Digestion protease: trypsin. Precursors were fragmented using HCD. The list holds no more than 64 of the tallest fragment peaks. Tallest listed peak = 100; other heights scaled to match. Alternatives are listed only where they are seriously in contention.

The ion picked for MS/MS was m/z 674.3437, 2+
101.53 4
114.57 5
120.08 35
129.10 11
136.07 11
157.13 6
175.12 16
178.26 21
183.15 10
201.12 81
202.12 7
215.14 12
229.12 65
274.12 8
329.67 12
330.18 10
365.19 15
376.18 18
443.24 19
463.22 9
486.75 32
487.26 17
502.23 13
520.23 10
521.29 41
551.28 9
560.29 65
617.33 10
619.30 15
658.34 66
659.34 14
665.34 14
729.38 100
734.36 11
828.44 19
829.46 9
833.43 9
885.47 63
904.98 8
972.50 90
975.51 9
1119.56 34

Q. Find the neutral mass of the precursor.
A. M = (m/z − 1.00728) × 2 = 1346.673 Da.

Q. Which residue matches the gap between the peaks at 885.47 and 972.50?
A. That is a gap of 87.03, so it matches serine (S) (residue mass 87.03).

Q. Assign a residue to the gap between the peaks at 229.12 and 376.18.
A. The peaks are 147.06 apart, matching phenylalanine (F) with residue mass 147.07.

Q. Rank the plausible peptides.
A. DLFSGVAHGFAAR
Probability correct: 0.99

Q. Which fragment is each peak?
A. 120.08 is immonium F; 175.12 is y1; 201.12 is a2; 229.12 is b2; 329.67 is y6²⁺; 365.19 is y7²⁺; 376.18 is b3; 443.24 is y9²⁺; 463.22 is b4; 486.75 is y10²⁺; 502.23 is b5-H2O; 521.29 is y5; 551.28 is y11-H2O²⁺; 560.29 is y11²⁺; 619.30 is b6; 658.34 is y6; 665.34 is p-H2O²⁺; 729.38 is y7; 828.44 is y8; 885.47 is y9; 972.50 is y10; 1119.56 is y11

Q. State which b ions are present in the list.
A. b2, b3, b4 and b6.

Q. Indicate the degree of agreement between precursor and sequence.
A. That is an error of -0.2 ppm, since the calculated m/z is 674.3438.